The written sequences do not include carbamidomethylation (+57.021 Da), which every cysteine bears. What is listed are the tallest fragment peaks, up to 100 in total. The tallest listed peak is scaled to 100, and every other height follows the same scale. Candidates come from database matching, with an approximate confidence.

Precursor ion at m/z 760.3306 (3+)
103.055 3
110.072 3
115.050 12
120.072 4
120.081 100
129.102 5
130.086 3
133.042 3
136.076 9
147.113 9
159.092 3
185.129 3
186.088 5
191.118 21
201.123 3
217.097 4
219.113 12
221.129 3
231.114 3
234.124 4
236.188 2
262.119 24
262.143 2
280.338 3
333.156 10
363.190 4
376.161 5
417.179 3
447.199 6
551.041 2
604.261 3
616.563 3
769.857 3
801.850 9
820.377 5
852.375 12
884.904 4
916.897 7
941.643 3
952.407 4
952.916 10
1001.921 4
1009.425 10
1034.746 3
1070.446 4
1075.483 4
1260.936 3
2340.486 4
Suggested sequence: [Carbamyl]-AFNAETFTFHADM[Oxidation]CTLSEK, 80%
Interpreted peaks: 110.07 [imm H], 115.05 [b1], 120.08 [imm F], 129.10 [y1-H2O], 130.09 [y1-NH3], 133.04 [imm C(cam)], 147.11 [y1], 186.09 [internal NA], 201.12 [internal LS], 234.12 [a2], 262.12 [b2], 333.16 [internal FNA], 363.19 [y3], 376.16 [b3], 447.20 [b4], 604.26 [y10++], 801.85 [y13++], 820.38 [y14-CH4SO++], 852.38 [y14++], 916.90 [y15++], 952.41 [y16++], 1009.43 [y17++], 1070.45 [y9]

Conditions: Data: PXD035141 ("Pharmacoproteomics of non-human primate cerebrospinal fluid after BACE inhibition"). In terms of species, the sample is from Macaca mulatta. Digest: trypsin. Spectra from Q Exactive, fragmentation method HCD.